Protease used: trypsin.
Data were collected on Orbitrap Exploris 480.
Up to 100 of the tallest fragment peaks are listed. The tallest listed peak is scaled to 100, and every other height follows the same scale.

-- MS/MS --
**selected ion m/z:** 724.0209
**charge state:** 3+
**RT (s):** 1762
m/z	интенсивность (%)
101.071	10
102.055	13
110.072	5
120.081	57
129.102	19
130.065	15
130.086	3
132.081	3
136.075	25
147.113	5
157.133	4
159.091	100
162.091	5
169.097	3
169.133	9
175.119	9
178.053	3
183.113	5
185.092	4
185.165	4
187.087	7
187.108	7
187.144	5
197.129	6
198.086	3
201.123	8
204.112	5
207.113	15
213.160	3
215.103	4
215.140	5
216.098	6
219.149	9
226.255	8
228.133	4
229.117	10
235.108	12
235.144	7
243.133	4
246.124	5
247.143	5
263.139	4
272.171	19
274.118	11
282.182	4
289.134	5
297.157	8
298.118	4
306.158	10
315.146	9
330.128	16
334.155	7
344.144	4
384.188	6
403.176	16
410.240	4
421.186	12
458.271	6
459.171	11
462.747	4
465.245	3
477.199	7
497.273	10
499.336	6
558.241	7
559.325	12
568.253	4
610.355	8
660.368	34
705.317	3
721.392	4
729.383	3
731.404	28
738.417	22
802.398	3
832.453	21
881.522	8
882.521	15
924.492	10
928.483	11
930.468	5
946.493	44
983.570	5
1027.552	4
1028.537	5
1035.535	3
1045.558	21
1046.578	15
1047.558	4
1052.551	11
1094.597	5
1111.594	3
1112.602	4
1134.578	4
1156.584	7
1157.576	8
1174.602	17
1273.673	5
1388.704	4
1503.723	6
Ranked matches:
* FSWFVDDVEVNTATTK[Carboxymethyl]PR	75%
Precursor neutral mass: 2169.041 Da
Interpreted peaks: 102.055: Imm-E, 120.081: Imm-F, 159.091: Imm-W, 175.119: y1, 187.108: internal-VD-CO, 198.086: internal-NT-H2O, 201.123: internal-VE-CO, 207.113: a2, 215.103: internal-VD, 216.098: internal-NT, 219.149: internal-FV-CO, 229.117: internal-VE, 235.108: b2, 246.124: internal-SW-CO, 247.143: internal-FV, 272.171: y2, 274.118: internal-SW, 306.158: internal-WF-CO, 330.128: internal-VDD, 334.155: internal-WF, 344.144: internal-DVE, 403.176: b3-H2O, 421.186: b3, 458.271: y3, 459.171: internal-DDVE, 477.199: internal-FVDD, 559.325: y4, 568.253: b4, 660.368: y5, 731.404: y6, 832.453: y7, 928.483: y8-H2O, 946.493: y8, 1027.552: y9-H2O, 1028.537: y9-NH3, 1045.558: y9, 1156.584: y10-H2O, 1157.576: y10-NH3, 1174.602: y10, 1273.673: y11, 1388.704: y12, 1503.723: y13